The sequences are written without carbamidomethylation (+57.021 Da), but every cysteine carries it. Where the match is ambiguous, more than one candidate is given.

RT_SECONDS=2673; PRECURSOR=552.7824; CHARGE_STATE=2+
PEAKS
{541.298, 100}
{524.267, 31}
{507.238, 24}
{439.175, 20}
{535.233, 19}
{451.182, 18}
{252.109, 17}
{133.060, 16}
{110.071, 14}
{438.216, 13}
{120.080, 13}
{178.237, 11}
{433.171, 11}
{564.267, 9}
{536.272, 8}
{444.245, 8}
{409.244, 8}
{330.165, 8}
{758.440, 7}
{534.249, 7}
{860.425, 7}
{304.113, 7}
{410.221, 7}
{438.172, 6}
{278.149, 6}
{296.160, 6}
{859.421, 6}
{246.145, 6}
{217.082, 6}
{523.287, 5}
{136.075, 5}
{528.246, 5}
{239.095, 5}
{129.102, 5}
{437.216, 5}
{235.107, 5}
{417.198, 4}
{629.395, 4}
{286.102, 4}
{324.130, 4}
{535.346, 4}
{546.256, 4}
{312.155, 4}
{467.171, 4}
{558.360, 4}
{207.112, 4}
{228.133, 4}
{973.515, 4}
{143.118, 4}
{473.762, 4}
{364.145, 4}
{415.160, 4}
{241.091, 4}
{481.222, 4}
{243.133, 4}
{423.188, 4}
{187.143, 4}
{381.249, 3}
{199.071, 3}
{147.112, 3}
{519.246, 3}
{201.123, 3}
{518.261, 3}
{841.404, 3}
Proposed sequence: FSSEIPPTLN
Confidence: confident, 99%
Molecular formula: C50H77N11O17
Monoisotopic mass: 1103.5499 Da
Mass error: +0.3 ppm
Bonds covered: 6 of 9
Precursor neutral mass: 1103.550 Da
Peptide ends: one end was not made by the enzyme
Peak assignments:
| m/z | ion |
|---|---|
| 120.08 | immonium F |
| 133.06 | y1 |
| 199.07 | SE-H2O internal |
| 207.11 | a2 |
| 217.08 | SE internal |
| 228.13 | y2-H2O |
| 235.11 | b2 |
| 243.13 | EI internal |
| 246.15 | y2 |
| 278.15 | PPT-H2O internal |
| 286.10 | SSE-H2O internal |
| 296.16 | PPT internal |
| 304.11 | SSE internal |
| 330.17 | y3-NH3 |
| 409.24 | IPPT internal |
| 417.20 | SSEI internal |
| 423.19 | a4 |
| 433.17 | b4-H2O |
| 444.25 | y4 |
| 451.18 | b4 |
| 523.29 | y5-H2O |
| 524.27 | y5-NH3 |
| 536.27 | a5 |
| 541.30 | y5 |
| 546.26 | b5-H2O |
| 564.27 | b5 |
| 841.40 | b8-H2O |
| 859.42 | b8 |

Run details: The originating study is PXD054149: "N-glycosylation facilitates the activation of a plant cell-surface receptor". Sample species: Arabidopsis thaliana. The study investigates how N-glycosylation of the plant receptor kinase MIK2 promotes recognition of SCOOP peptides and co-receptor BAK1 binding. MIK2-HA was immunopurified from transgenic Arabidopsis seedlings and its N-glycosylation sites were mapped by LC-MS/MS; a single run is provided. Digested with trypsin. Note that the data were acquired on Orbitrap Fusion Lumos with HCD fragmentation.